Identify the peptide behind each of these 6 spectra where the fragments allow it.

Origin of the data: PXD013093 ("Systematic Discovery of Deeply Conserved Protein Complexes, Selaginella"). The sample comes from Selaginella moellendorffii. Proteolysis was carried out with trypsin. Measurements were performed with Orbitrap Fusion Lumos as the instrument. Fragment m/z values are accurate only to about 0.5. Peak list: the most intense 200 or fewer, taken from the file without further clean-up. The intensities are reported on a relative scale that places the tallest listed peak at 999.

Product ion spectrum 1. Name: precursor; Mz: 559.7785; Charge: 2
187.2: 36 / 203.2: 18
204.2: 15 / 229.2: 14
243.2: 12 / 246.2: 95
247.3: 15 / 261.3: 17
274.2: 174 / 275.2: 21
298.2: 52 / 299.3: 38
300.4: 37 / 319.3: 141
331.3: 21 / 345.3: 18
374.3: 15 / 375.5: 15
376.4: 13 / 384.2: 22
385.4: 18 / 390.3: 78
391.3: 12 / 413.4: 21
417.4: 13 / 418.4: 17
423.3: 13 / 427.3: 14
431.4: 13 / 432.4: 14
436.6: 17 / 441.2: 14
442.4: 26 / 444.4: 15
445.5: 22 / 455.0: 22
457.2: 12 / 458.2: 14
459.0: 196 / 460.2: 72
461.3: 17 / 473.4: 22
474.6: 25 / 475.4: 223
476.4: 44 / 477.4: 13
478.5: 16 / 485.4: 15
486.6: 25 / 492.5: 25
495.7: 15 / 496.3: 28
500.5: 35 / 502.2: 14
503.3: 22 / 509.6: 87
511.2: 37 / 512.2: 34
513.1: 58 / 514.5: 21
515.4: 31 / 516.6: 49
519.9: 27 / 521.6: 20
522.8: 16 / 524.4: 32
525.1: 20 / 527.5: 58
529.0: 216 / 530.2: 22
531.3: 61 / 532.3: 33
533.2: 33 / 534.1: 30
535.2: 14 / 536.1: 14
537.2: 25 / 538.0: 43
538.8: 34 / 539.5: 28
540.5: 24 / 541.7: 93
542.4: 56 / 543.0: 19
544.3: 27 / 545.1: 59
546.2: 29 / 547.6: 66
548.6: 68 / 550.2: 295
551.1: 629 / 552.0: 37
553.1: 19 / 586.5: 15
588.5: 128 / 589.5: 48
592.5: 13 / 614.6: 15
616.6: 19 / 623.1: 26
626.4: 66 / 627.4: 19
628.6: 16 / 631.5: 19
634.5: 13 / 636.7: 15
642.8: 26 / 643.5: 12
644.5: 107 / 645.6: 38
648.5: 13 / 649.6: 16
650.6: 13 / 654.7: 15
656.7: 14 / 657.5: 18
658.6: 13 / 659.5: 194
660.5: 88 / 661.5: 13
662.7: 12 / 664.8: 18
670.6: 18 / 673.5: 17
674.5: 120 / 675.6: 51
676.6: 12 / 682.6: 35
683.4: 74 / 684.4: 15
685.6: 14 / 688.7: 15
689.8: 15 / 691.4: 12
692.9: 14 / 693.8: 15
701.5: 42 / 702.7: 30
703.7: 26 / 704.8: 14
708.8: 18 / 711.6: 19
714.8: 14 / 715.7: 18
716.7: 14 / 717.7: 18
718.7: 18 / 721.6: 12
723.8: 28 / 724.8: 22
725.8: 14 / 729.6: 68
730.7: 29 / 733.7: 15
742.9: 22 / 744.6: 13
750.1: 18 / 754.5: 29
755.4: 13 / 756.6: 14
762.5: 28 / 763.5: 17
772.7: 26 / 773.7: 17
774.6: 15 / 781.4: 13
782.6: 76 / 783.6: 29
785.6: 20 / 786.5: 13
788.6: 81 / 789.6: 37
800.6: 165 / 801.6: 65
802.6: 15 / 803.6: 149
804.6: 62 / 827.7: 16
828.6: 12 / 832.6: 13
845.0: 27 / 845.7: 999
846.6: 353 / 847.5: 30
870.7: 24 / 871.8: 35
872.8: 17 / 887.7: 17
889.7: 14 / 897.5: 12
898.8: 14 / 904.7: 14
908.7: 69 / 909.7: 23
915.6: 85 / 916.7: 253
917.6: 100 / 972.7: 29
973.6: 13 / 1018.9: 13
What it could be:
* SWGEALGVN(+0.98)GK (prob. 0.98)
Mods: deamidation on N9; Order not fixed by the main ion series: S1-W2
Peaks accounted for: 319.3 (y3), 475.4 (y5), 588.5 (y6), 659.5 (y7), 788.6 (y8), 845.7 (y9), 274.2 (b2), 331.3 (b3), 531.3 (b5), 644.5 (b6), 701.5 (b7), 800.6 (b8), 915.6 (b9), 972.7 (b10), 442.4 (b4-H2O), 782.6 (b8-H2O), 246.2 (a2), 551.1 (parent-H2O 2+), 476.4 (y5 iso1), 589.5 (y6 iso1), 645.6 (b6 iso1), 660.5 (y7 iso1), 783.6 (b8-H2O iso1), 789.6 (y8 iso1), 801.6 (b8 iso1), 846.6 (y9 iso1), 973.6 (b10 iso1)

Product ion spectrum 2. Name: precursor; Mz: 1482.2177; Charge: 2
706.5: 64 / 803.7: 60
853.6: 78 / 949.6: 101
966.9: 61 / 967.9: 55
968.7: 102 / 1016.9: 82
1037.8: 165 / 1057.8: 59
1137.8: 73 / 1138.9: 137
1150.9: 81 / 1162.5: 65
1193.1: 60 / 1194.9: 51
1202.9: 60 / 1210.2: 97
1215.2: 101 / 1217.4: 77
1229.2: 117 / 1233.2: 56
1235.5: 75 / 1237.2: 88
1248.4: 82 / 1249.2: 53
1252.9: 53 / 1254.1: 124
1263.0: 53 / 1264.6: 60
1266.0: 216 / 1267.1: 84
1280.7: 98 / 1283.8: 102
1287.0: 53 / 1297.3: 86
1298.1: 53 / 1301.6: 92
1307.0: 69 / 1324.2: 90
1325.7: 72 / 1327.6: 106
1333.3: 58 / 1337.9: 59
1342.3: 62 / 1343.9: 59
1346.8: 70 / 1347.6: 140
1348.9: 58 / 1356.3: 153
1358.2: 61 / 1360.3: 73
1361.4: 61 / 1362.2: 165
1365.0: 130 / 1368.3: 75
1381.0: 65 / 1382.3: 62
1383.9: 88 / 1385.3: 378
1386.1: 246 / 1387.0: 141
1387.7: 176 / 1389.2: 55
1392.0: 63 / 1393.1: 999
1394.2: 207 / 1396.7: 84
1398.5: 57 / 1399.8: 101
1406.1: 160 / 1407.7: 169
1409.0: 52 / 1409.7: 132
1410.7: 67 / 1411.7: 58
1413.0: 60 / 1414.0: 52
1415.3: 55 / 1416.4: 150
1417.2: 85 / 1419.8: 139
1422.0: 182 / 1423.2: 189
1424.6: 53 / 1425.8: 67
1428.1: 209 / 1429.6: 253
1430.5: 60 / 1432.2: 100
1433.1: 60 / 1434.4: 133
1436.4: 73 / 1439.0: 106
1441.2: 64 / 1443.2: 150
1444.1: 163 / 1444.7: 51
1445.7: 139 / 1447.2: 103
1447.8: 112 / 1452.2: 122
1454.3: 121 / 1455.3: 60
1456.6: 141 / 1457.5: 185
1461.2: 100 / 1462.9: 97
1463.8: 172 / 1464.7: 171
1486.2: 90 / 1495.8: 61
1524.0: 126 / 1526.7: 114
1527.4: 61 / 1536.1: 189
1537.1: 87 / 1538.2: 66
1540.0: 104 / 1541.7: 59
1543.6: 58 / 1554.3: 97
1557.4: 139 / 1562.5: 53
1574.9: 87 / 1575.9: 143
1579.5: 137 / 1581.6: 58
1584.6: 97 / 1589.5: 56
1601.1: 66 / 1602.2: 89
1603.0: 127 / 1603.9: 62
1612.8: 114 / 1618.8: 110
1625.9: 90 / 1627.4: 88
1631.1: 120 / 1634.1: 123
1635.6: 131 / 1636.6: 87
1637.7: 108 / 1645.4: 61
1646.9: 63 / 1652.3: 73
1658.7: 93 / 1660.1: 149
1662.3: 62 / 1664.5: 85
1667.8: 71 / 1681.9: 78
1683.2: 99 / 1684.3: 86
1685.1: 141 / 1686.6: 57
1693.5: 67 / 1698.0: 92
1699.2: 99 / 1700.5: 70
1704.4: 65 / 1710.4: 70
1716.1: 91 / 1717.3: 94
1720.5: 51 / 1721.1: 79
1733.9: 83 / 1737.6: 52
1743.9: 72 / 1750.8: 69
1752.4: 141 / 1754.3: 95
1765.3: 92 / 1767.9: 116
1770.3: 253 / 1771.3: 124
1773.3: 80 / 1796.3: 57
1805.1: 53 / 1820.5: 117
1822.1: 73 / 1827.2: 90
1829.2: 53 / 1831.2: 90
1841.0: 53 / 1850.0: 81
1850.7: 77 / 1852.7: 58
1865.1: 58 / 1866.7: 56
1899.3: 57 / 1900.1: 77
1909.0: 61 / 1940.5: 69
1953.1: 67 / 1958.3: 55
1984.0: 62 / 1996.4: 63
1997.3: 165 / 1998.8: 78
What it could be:
* DYVVEELTDESFNGVDIALFSAGGSISK as its M+1 isotope (prob. 0.55)
Peaks accounted for: 706.5 (y8), 853.6 (y9), 966.9 (y10), 1037.8 (y11), 1150.9 (y12), 1266.0 (y13), 1365.0 (y14), 1422.0 (y15), 1536.1 (y16), 1683.2 (y17), 1770.3 (y18), 1899.3 (y19), 949.6 (b8), 1280.7 (b11), 1428.1 (b12), 1698.0 (b15), 1263.0 (b11-H2O), 1524.0 (b13-H2O), 1252.9 (a11), 1997.3 (b18 or y20-NH3), 1267.1 (y13 iso1), 1423.2 (y15 iso1), 1537.1 (y16 iso1), 1684.3 (y17 iso1), 1699.2 (b15 iso1), 1771.3 (y18 iso1), 1900.1 (y19 iso1)

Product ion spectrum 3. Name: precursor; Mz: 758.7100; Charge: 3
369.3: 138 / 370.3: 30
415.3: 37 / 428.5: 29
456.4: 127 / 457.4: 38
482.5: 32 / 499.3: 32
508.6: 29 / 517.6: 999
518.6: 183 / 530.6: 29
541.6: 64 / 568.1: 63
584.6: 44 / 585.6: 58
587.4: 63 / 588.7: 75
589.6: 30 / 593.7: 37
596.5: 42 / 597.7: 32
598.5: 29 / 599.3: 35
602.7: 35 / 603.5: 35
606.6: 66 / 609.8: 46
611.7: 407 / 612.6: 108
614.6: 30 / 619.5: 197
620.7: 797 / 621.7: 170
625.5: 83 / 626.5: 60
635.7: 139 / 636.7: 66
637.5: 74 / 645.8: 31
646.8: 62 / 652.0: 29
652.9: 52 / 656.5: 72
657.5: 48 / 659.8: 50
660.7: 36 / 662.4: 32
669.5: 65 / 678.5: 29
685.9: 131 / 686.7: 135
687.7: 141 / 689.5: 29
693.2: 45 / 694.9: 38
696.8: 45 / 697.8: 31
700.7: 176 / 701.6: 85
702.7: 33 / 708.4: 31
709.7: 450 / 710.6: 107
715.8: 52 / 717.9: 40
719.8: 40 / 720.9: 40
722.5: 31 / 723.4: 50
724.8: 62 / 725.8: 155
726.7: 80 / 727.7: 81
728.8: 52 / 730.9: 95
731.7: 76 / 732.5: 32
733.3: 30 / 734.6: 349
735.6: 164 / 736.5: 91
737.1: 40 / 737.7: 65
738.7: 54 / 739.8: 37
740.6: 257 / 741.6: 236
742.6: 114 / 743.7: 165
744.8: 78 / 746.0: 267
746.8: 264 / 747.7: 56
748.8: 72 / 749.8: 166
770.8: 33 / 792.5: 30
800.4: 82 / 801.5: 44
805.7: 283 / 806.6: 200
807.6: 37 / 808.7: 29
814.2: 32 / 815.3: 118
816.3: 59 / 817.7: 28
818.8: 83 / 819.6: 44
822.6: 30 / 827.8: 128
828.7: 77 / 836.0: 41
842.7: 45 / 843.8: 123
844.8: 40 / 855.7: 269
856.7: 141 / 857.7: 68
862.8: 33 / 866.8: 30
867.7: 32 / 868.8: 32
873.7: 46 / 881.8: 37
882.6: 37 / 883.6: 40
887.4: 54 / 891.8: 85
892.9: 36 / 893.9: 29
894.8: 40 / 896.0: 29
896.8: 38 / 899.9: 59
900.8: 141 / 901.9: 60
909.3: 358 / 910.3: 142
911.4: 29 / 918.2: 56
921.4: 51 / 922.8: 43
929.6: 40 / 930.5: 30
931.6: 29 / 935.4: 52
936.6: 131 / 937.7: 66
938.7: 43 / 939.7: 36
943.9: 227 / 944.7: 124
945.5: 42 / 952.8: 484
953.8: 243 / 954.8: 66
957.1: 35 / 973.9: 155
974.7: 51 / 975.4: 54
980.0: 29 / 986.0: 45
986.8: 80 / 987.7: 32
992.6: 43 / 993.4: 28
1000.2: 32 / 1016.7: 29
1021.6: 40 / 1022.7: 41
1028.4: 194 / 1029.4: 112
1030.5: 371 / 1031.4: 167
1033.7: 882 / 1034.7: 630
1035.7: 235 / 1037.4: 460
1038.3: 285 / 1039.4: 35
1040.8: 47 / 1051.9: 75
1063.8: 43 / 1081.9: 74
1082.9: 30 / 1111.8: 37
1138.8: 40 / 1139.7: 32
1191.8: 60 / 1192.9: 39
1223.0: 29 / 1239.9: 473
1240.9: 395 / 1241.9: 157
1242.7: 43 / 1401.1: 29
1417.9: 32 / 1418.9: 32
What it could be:
* KAPGQ(+0.98)LM(+15.99)LPEGTPMADYSPPR as its M+1 isotope (prob. 0.45)
* KAPGQLM(+15.99)LPEGTPMADYSPPR as its M+2 isotope (prob. 0.45)
Protein: NADH:flavin oxidoreductase/NADH oxidase N-terminal domain-containing protein (SELMODRAFT_173572, D8RRK2); Protein's organism: Selaginella moellendorffii
Peaks accounted for for the leading candidate: 369.3 (y3), 456.4 (y4), 619.5 (y5), 734.6 (y6), 805.7 (y7), 936.6 (y8), 1033.7 (y9), 517.6 (y9 2+), 1191.8 (y11), 1417.9 (y13), 709.7 (y13 2+), 743.7 (b7), 900.8 (b17-H2O 2+), 370.3 (y3 iso1), 457.4 (y4 iso1), 735.6 (y6 iso1), 744.8 (b7 iso1), 937.7 (y8 iso1), 1034.7 (y9 iso1), 1192.9 (y11 iso1), 1418.9 (y13 iso1)

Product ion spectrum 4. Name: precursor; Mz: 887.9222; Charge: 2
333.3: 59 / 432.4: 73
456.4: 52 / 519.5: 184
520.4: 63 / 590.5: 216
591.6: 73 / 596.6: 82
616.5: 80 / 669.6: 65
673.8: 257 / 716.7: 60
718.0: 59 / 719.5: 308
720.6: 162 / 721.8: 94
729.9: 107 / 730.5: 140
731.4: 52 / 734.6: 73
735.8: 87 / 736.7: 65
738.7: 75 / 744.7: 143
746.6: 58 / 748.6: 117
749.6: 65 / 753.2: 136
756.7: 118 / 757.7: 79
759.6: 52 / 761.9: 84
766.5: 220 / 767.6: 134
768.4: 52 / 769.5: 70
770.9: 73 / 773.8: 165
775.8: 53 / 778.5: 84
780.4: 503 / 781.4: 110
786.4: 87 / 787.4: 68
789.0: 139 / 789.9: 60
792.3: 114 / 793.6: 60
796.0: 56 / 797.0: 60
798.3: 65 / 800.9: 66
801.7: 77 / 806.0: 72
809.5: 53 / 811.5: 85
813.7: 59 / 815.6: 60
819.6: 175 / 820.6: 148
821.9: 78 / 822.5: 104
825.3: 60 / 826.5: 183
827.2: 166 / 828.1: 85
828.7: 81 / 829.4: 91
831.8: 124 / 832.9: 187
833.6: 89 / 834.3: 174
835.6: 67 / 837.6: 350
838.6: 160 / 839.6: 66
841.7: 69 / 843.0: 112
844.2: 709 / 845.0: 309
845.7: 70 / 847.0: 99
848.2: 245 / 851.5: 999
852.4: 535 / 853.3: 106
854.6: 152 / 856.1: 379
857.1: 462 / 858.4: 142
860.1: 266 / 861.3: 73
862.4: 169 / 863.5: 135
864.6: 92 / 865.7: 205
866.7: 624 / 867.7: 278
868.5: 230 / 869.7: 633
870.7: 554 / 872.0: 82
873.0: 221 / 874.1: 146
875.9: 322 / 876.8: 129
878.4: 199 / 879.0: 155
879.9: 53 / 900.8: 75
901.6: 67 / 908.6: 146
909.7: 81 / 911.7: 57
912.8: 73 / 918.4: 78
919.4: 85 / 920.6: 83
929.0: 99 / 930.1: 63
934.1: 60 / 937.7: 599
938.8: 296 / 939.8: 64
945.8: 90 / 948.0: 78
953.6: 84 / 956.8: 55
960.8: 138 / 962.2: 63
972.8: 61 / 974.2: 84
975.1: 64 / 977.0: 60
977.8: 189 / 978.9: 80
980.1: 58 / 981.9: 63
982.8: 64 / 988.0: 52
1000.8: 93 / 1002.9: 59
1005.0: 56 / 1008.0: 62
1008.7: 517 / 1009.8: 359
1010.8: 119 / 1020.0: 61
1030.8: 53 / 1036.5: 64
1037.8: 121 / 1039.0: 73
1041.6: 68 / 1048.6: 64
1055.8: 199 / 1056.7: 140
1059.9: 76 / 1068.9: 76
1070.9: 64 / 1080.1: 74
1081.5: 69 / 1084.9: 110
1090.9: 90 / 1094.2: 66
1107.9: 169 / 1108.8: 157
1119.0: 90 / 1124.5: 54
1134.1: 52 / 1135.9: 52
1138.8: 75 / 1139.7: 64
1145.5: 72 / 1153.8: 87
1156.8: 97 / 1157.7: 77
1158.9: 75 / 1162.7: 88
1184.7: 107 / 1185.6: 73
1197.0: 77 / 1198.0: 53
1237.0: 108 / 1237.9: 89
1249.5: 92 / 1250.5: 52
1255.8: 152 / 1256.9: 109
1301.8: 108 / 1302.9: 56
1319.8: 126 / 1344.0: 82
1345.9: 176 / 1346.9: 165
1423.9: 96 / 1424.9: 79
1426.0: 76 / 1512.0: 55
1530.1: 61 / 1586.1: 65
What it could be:
* YASSEEVAAFEASVSAR as its M+1 isotope (prob. 0.99)
Mods: none; Order not fixed by the main ion series: Y1-E6, S15-R17
Peaks accounted for: 333.3 (y3), 432.4 (y4), 519.5 (y5), 590.5 (y6), 719.5 (y7), 866.7 (y8), 937.7 (y9), 1008.7 (y10), 1107.9 (y11), 766.5 (b7), 837.6 (b8), 908.6 (b9), 1184.7 (b11), 1255.8 (b12), 920.6 (y9-NH3), 748.6 (b7-H2O), 819.6 (b8-H2O), 1423.9 (b14-H2O), 809.5 (a8), 591.6 (y6 iso1), 720.6 (y7 iso1), 749.6 (b7-H2O iso1), 767.6 (b7 iso1), 838.6 (b8 iso1), 867.7 (y8 iso1), 909.7 (b9 iso1), 938.8 (y9 iso1), 1009.8 (y10 iso1), 1185.6 (b11 iso1), 1256.9 (b12 iso1), 1424.9 (b14-H2O iso1)

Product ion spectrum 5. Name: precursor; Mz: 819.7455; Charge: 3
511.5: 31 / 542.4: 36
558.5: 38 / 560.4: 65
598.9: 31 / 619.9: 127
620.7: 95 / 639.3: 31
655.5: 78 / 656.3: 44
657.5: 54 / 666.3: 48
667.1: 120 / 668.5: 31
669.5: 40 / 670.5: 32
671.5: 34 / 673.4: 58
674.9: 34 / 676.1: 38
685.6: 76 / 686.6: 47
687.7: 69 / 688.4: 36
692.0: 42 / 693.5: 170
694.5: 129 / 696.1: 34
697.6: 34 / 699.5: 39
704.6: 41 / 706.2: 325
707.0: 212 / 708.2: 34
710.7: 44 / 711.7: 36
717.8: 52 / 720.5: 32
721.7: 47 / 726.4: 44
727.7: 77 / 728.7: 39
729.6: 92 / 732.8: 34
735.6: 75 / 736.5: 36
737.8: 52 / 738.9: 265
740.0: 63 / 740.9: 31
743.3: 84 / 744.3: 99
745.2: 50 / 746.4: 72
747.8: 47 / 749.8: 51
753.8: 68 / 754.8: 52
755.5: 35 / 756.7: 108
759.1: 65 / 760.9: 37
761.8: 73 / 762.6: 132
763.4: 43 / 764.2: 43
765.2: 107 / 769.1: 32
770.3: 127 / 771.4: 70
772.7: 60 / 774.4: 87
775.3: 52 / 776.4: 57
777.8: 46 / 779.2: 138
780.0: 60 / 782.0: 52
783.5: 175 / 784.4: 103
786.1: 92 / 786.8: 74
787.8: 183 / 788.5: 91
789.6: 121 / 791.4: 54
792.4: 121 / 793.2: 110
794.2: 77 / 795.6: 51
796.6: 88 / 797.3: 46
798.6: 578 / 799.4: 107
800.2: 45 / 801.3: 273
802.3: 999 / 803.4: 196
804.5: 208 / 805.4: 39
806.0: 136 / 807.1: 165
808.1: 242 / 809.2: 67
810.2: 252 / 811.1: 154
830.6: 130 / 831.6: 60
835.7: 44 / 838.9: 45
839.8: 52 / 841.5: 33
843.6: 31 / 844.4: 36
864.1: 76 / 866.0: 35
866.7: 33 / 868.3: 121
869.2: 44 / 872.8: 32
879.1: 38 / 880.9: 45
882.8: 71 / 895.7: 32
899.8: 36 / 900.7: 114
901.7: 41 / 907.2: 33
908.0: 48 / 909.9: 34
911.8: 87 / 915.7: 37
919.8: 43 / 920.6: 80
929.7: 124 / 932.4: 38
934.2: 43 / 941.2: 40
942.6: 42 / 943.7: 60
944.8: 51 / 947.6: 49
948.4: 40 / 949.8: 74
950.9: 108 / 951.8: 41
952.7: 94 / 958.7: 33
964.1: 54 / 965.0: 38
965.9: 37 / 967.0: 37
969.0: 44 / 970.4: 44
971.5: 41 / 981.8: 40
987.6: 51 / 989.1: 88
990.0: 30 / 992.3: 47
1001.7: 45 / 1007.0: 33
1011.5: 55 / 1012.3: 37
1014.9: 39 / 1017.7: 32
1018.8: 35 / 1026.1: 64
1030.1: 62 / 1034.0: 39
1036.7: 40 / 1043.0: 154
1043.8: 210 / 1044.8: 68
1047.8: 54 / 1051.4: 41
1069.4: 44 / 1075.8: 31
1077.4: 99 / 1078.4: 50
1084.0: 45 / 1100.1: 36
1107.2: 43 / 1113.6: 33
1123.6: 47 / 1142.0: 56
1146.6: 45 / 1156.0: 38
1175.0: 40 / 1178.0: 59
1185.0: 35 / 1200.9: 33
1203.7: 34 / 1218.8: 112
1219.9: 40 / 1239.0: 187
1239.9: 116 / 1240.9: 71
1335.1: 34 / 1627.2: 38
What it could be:
* NEKGEVIEM(+15.99)TAPVLVHPYEER as its M+1 isotope (prob. 0.98)
Mods: oxidation on M9; Order not fixed by the main ion series: N1-E5, I7-M9, T10-A11, P12-L14, P17-E19, E20-R21
Peaks accounted for: 693.5 (y5), 830.6 (y6), 929.7 (y7), 619.9 (y10 2+), 706.2 (y12 2+), 900.7 (y15 2+), 558.5 (b5), 657.5 (b6), 1218.8 (b11), 1077.4 (b19 2+), 831.6 (y6 iso1), 1219.9 (b11 iso1)

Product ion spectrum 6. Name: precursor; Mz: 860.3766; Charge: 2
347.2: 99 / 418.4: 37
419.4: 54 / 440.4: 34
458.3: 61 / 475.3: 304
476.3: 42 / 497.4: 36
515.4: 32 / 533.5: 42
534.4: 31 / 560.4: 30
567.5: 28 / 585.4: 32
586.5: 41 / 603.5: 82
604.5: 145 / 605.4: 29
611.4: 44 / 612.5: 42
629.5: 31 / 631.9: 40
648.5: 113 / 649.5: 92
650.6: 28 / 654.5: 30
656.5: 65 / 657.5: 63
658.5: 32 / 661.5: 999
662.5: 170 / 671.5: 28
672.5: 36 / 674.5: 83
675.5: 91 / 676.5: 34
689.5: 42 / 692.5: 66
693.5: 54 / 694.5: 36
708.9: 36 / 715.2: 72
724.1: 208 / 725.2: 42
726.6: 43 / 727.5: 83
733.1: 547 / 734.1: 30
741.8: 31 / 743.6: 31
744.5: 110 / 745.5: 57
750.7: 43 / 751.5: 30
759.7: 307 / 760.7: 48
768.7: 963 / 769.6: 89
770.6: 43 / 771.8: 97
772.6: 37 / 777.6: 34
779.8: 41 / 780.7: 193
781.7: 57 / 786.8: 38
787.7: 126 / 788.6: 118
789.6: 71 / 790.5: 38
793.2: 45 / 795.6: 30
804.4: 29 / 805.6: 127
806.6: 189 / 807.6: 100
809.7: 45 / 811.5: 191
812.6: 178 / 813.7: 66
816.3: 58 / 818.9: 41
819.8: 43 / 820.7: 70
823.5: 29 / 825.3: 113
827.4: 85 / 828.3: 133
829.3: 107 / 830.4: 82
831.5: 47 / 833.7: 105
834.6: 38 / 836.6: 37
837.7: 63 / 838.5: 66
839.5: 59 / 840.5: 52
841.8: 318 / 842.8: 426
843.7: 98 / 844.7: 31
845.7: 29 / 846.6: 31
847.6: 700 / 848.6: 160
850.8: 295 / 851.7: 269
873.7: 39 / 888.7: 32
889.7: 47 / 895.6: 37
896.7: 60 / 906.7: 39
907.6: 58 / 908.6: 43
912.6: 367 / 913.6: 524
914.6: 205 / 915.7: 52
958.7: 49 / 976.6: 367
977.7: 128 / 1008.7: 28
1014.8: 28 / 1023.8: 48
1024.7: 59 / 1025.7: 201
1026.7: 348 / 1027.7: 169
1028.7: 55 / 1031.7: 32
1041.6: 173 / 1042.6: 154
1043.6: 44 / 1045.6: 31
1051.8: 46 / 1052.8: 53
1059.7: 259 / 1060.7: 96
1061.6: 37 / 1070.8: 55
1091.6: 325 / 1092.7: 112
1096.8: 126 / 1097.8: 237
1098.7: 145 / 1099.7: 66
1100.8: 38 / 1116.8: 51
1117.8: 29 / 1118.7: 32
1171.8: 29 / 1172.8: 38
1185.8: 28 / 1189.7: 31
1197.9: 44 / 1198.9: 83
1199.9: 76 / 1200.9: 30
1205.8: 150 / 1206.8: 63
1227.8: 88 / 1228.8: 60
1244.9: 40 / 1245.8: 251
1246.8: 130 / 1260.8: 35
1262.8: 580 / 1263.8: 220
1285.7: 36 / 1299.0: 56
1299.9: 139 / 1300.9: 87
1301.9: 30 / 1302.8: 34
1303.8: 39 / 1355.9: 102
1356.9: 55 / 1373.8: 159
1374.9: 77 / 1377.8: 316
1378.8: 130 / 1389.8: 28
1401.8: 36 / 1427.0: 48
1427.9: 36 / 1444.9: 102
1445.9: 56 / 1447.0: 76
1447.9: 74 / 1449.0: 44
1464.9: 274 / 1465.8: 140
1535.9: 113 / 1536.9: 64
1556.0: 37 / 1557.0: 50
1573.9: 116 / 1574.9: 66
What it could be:
* ALASDGNDEWGEGAAEK (prob. 0.99)
Mods: none; Specificity: one end was not made by the enzyme; Order not fixed by the main ion series: none
Peaks accounted for: 347.2 (y3), 418.4 (y4), 475.3 (y5), 604.5 (y6), 661.5 (y7), 847.6 (y8), 976.6 (y9), 1091.6 (y10), 1205.8 (y11), 603.5 (y11 2+), 1262.8 (y12), 1377.8 (y13), 1464.9 (y14), 733.1 (y14 2+), 1535.9 (y15), 768.7 (y15 2+), 825.3 (y16 2+), 515.4 (b6), 629.5 (b7), 744.5 (b8), 873.7 (b9), 1059.7 (b10), 1116.8 (b11), 1245.8 (b12), 1302.8 (b13), 1373.8 (b14), 1444.9 (b15), 1573.9 (b16), 958.7 (y9-H2O), 440.4 (b5-H2O), 497.4 (b6-H2O), 611.4 (b7-H2O), 726.6 (b8-H2O), 727.5 (b8-NH3), 1041.6 (b10-H2O), 1227.8 (b12-H2O), 1285.7 (b13-NH3), 1355.9 (b14-H2O), 476.3 (y5 iso1), 605.4 (y6 iso1), 662.5 (y7 iso1), 745.5 (b8 iso1), 848.6 (y8 iso1), 977.7 (y9 iso1), 1060.7 (b10 iso1), 1092.7 (y10 iso1), 1117.8 (b11 iso1), 1206.8 (y11 iso1), 1246.8 (b12 iso1), 1263.8 (y12 iso1), 1356.9 (b14-H2O iso1), 1374.9 (b14 iso1), 1378.8 (y13 iso1), 1445.9 (b15 iso1), 1465.8 (y14 iso1), 1536.9 (y15 iso1), 1574.9 (b16 iso1)